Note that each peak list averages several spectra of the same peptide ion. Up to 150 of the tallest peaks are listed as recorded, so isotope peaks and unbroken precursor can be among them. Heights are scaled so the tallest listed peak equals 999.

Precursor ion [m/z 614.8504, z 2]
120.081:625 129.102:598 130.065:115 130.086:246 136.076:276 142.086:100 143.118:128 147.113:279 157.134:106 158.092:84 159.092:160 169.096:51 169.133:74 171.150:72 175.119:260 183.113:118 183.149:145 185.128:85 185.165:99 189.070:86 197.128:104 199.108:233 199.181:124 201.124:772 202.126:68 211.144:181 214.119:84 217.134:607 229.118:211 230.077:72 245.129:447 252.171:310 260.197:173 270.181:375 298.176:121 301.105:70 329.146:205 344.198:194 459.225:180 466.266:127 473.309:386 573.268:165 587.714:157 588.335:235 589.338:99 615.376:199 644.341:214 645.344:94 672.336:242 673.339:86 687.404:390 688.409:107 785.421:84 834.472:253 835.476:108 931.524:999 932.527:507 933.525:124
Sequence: [Formyl]-IGVPFVDGGVIK
Probability correct: 99%
Modified residues: formylation on the N-terminus
Chemical formula: C58H93N13O16
Bonds covered: 9 of 11
Protein match: Large ribosomal subunit protein bL21 (rplU, P0AG48)
Location: 49-60
Species: Escherichia coli
Order not shown by the fragments: G8-V10
Fragment matches:
immonium F	120.08
y1-H2O	129.10
y1-NH3	130.09
b1	142.09
y1	147.11
int. VP-CO	169.13
int. VP	197.13
b2	199.11
int. GGV	214.12
int. PF-CO	217.13
int. DGG	230.08
int. PF	245.13
y2	260.20
a3	270.18
b3	298.18
int. VDGG	329.15
int. VPF	344.20
int. PFVD	459.23
y9++	466.27
y5	473.31
int. PFVDGG	573.27
y6	588.34
y6 isotope	589.34
y7	687.40
y7 isotope	688.41
y8	834.47
y8 isotope	835.48
y9	931.52
y9 isotope	932.53
y9 2nd isotope	933.53

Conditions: The specimen is from Escherichia coli. The peptide ions were fragmented by HCD.